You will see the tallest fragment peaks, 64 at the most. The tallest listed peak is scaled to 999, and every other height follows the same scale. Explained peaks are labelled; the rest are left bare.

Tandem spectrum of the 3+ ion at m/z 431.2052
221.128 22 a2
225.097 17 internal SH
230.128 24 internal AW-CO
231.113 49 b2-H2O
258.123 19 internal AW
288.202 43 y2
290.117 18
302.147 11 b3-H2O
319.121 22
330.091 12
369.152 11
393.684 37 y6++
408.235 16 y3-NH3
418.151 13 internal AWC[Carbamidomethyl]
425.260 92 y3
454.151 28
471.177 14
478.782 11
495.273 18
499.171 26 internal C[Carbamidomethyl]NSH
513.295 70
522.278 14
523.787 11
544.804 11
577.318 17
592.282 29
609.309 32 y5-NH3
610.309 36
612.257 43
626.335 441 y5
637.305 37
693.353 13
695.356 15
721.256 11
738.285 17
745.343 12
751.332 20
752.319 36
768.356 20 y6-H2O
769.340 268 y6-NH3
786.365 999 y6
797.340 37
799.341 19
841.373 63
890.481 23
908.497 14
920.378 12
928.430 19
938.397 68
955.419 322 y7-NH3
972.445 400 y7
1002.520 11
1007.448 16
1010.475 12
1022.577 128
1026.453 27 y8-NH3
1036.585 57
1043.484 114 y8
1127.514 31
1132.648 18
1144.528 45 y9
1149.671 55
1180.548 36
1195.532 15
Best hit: FTAWC[Carbamidomethyl]NSHLR, probability 0.99
Modifications: carbamidomethylation on C5
Elemental formula: C57H82N18O15S
Calculated monoisotopic mass: 1290.5928 Da
Bonds covered: 7 of 9
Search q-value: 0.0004
Precursor neutral mass: 1290.594 Da
Order not shown by the fragments: N6-S7, L9-R10

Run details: Sampled organism(s): Mus musculus. Protein cleavage by trypsin. MS/MS acquired on timsTOF Pro. Fragment m/z values are singly charged equivalents where a charge could be assigned, and as recorded otherwise.